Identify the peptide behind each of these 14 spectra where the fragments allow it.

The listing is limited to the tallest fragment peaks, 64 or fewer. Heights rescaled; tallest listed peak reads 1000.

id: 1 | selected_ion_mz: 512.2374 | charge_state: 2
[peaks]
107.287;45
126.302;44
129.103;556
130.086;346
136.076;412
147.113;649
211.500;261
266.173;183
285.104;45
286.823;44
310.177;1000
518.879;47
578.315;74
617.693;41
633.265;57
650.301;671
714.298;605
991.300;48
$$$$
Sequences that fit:
1) RHM[+15.9949]GTDYK | highly likely, 90%
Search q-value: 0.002; Protein: Chaperone protein DnaK (dnaK, P17820); Residues: 69-76
Interpreted peaks:
147.113: y1
310.177: y2
714.298: b6
129.103: y1-18
130.086: y1-17
650.301: b6-64
266.173: a2
285.104: internal HM[+15.9949]
136.076: Y immonium

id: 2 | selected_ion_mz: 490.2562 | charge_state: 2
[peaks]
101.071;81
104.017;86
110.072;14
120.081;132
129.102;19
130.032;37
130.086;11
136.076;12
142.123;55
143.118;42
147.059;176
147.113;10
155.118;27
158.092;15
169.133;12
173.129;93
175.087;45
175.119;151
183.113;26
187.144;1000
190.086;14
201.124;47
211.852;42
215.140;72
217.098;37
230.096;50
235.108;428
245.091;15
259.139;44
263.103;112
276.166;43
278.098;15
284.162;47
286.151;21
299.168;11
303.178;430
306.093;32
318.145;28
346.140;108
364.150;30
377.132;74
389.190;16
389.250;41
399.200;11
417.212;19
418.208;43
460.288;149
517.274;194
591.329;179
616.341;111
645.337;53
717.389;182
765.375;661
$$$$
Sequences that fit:
1) TIC[+71.0371]MAITR | highly likely, 90%
Protein: Probable N-acetyl-alpha-D-glucosaminyl L-malate deacetylase 2 (bshB2, O31857); Residues: 147-154
Interpreted peaks:
175.119: y1
276.166: y2
389.250: y3
460.288: y4
591.329: y5
765.375: y6
215.140: b2
158.092: y1-17
259.139: y2-17
187.144: a2
278.098: internal C[+71.0371]M-28
306.093: internal C[+71.0371]M
377.132: internal C[+71.0371]MA

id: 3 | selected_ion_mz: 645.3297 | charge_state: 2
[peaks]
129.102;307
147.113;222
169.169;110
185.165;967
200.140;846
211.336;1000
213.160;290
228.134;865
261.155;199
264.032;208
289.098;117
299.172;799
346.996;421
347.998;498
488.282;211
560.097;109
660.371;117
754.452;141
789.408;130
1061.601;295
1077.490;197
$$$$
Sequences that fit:
1) LVNC[+71.0371]ETANLNK | highly likely, 90%
Protein: Probable cell division protein WhiA (whiA, O06975); Residues: 223-233
Interpreted peaks:
147.113: y1
261.155: y2
488.282: y4
660.371: y6
789.408: y7
1077.490: y9
213.160: b2
129.102: y1-18
185.165: a2
299.172: internal ANL

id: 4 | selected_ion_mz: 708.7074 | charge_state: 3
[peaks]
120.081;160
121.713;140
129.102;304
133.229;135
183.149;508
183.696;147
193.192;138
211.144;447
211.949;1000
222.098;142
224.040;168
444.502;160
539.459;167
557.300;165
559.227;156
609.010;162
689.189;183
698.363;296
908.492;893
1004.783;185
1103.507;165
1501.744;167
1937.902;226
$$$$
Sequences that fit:
1) EALDKEGFVNIPIMSYAVK | about even, 60%
Interpreted peaks:
698.363: y6
908.492: y8
557.300: b5
129.102: y1-18
120.081: F immonium

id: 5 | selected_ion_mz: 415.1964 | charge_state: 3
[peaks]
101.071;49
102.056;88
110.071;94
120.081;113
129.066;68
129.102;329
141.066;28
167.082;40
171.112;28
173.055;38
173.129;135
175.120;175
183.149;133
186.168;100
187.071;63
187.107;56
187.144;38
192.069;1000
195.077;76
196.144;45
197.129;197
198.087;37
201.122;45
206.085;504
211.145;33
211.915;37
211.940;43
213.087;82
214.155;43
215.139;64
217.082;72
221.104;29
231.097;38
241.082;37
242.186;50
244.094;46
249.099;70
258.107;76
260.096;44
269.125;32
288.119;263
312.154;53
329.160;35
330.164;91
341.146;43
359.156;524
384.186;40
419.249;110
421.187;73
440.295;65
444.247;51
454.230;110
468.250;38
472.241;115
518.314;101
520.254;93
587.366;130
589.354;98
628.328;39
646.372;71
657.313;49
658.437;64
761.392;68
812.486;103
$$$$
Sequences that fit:
1) EESLQHVMDR | highly likely, 90%
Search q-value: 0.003; Protein: Putative HTH-type transcriptional regulator YwgB (ywgB, P71047); Residues: 125-134
Interpreted peaks:
175.120: y1
421.187: y3
520.254: y4
657.313: y5
329.160: y5(2+)
384.186: y6-18(2+)
241.082: b2-18
102.056: a1
231.097: a2
101.071: Q immonium
110.071: H immonium

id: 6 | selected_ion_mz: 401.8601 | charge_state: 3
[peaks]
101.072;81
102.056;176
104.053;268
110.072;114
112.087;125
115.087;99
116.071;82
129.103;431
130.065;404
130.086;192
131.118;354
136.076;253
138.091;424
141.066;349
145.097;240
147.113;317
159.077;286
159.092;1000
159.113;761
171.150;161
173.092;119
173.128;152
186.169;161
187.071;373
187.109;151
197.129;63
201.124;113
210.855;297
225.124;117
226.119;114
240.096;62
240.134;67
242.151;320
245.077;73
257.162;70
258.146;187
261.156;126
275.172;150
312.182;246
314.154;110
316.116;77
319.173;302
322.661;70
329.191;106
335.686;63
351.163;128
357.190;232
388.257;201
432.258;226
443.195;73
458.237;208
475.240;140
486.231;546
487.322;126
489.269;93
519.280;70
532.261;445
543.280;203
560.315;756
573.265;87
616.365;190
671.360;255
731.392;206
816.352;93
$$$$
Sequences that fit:
1) RAEEWGYHR | almost certain, 98%
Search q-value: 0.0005; Protein: Uncharacterized protein YvbT (yvbT, O32254); Residues: 38-46
Interpreted peaks:
312.182: y2
475.240: y3
532.261: y4
357.190: b3
486.231: b4
351.163: y5-17(2+)
329.191: a3
458.237: a4
102.056: E immonium
110.072: H immonium
112.087: R-17 immonium
136.076: Y immonium
159.092: W immonium

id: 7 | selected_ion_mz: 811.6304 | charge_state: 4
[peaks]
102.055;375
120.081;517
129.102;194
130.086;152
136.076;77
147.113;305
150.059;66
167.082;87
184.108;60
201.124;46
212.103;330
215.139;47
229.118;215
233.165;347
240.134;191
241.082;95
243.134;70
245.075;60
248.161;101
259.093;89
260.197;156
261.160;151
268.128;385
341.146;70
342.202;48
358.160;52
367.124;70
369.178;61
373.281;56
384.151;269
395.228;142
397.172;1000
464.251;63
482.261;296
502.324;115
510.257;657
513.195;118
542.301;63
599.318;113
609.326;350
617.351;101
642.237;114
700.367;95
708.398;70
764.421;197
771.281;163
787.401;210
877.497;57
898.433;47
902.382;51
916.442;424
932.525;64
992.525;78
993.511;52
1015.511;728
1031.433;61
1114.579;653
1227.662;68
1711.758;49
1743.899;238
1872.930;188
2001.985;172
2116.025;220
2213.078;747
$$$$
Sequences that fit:
1) IFPNGDEEEPNEEGLRFYDDLFDELLK | almost certain, 99%
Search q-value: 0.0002; Protein: Aryl-phospho-beta-D-glucosidase BglH (bglH, P40740); Residues: 92-118
Interpreted peaks:
147.113: y1
260.197: y2
373.281: y3
502.324: y4
617.351: y5
764.421: y6
877.497: y7
992.525: y8
787.401: y12(2+)
1743.899: y14
1872.930: y15
2001.985: y16
2116.025: y17
2213.078: y18
261.160: b2
902.382: b8
1031.433: b9
129.102: y1-18
130.086: y1-17
233.165: a2
341.146: internal EPN
358.160: internal DEL
384.151: internal PNGD
513.195: internal PNGDE
642.237: internal PNGDEE
102.055: E immonium
120.081: F immonium
136.076: Y immonium

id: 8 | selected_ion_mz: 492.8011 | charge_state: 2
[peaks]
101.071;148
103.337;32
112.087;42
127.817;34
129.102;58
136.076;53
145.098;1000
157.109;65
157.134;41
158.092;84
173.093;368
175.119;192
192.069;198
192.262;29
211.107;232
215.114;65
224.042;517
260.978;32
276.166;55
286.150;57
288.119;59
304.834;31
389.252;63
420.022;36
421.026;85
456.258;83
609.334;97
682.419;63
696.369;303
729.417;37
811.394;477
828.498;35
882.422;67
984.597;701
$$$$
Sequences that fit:
1) RVAEILAGR | highly likely, 90%
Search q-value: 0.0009; Protein: Nuclease SbcCD subunit C (sbcC, O06714); Residues: 895-903
Interpreted peaks:
175.119: y1
729.417: y7
828.498: y8
456.258: b4
682.419: b6
157.109: y1-18
158.092: y1-17
215.114: y2-17
286.150: y3-17
276.166: b5-18(2+)
984.597: prec
112.087: R-17 immonium

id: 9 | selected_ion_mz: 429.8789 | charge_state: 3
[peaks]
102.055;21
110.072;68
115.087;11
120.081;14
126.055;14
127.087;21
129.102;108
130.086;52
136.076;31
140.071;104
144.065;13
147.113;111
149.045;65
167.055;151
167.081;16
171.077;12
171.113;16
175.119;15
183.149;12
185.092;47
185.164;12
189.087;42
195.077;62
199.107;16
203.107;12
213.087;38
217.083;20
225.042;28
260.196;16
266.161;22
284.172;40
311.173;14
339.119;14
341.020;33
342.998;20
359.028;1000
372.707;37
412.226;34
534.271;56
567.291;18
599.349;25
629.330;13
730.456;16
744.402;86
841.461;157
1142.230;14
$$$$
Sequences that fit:
1) ETDTPPLSYHK | almost certain, 99%
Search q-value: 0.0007; Protein: RNA polymerase sigma-54 factor (sigL, P24219); Residues: 51-61
Interpreted peaks:
147.113: y1
284.172: y2
534.271: y4
744.402: y6
372.707: y6(2+)
841.461: y7
129.102: y1-18
130.086: y1-17
266.161: y2-18
412.226: y7-18(2+)
213.087: b2-18
102.055: a1
110.072: H immonium
136.076: Y immonium

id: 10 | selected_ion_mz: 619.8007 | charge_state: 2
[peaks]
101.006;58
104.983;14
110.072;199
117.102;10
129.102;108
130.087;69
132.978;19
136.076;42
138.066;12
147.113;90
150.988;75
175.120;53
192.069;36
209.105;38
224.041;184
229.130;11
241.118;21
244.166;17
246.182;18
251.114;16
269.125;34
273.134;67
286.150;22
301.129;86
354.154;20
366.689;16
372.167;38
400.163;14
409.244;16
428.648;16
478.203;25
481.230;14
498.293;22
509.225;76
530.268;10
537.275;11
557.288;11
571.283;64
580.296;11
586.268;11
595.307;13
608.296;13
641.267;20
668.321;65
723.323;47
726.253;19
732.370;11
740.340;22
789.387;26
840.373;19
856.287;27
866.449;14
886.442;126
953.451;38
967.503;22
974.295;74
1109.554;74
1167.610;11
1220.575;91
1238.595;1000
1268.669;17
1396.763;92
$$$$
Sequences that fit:
1) ERLGDMYQAR | highly likely, 90%
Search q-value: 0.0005
Interpreted peaks:
175.120: y1
537.275: y4
668.321: y5
840.373: y7
953.451: y8
1109.554: y9
286.150: b2
571.283: b5
229.130: y2-17
269.125: b2-17
1238.595: prec
136.076: Y immonium

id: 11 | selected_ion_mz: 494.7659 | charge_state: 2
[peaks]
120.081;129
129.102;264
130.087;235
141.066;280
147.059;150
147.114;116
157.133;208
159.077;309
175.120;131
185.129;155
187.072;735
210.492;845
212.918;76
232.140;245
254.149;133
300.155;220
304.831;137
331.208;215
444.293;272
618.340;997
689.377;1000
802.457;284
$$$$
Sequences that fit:
1) GEIAC[+71.0371]IVGR | highly likely, 90%
Protein: ABC transporter ATP-binding protein YtrE (ytrE, O34392); Residues: 35-43
Interpreted peaks:
175.120: y1
232.140: y2
331.208: y3
444.293: y4
618.340: y5
689.377: y6
802.457: y7
187.072: b2
300.155: b3
159.077: a2
157.133: internal IA-28
185.129: internal IA

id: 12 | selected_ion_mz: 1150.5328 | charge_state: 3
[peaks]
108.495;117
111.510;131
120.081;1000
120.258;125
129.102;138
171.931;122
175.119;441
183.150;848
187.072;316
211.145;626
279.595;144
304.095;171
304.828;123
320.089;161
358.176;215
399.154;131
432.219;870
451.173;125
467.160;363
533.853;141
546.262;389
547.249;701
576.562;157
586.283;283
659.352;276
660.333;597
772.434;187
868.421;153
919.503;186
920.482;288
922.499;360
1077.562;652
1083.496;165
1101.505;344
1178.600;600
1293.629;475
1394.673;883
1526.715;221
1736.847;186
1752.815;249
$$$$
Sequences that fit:
1) ETGEVKDQDVFM[+15.9949]GDFPIMTDTGTFIINGAER | more likely than not, 70%
2) ETGEVKDQDVFMGDFPIM[+15.9949]TDTGTFIINGAER | less likely, 20%
Too few site-determining ions to place the modification firmly.
Protein: DNA-directed RNA polymerase subunit beta (rpoB, P37870); Residues: 102-132
Interpreted peaks (best match):
175.119: y1
432.219: y4
546.262: y5
659.352: y6
772.434: y7
919.503: y8
1077.562: y10
1178.600: y11
1293.629: y12
1394.673: y13
868.421: y16(2+)
1101.505: b10
358.176: y3-17
399.154: b4-18
1083.496: b10-18
183.150: internal PI-28
187.072: internal GE
211.145: internal PI
320.089: internal M[+15.9949]GD
467.160: internal FM[+15.9949]GD
120.081: F immonium

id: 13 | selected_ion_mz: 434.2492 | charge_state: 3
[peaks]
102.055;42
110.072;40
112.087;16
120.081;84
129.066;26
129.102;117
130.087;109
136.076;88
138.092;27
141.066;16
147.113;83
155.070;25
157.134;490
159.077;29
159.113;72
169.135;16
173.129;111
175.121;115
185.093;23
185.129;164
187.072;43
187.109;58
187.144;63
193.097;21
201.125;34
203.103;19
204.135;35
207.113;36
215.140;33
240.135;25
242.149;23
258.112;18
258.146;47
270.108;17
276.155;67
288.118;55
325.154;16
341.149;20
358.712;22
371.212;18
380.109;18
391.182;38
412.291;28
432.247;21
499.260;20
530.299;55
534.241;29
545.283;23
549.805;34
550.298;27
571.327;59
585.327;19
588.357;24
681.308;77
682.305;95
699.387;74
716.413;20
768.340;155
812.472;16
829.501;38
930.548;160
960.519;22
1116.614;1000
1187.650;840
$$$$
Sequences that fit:
1) LAGETIQSIGRR | almost certain, 99%
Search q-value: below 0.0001; Protein: Formamidopyrimidine-DNA glycosylase (mutM, O34403); Residues: 47-58
Interpreted peaks:
175.121: y1
588.357: y5
716.413: y6
358.712: y6(2+)
829.501: y7
930.548: y8
530.299: y9(2+)
1116.614: y10
1187.650: y11
185.129: b2
242.149: b3
585.327: b6
371.212: y3-17
571.327: y5-17
699.387: y6-17
812.472: y7-17
549.805: y10-18(2+)
550.298: y10-17(2+)
157.134: a2
129.066: internal AG
159.077: internal GE-28
173.129: internal SI-28
187.072: internal GE
187.144: internal TI-28
201.125: internal SI
215.140: internal TI
240.135: internal SIG-18
258.146: internal SIG
270.108: internal GET-18
288.118: internal GET
102.055: E immonium
112.087: R-17 immonium

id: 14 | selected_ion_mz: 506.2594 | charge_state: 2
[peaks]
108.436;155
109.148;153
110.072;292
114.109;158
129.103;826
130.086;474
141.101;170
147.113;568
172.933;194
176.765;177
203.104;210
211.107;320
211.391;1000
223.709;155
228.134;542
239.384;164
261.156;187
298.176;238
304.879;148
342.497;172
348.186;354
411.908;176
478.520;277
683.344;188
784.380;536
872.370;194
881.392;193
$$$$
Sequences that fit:
1) INTSTFSNK | almost certain, 99%
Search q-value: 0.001; Protein: Putative toxin YopC (yopC, O31935); Residues: 55-63
Interpreted peaks:
147.113: y1
261.156: y2
348.186: y3
683.344: y6
784.380: y7
228.134: b2
129.103: y1-18
130.086: y1-17
881.392: y8-17
211.107: b2-17

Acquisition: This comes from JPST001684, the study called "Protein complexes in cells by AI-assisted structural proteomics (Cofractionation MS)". Sample species: Bacillus subtilis subsp. subtilis str. 168. Enzyme: trypsin. Note that the instrument was Q Exactive.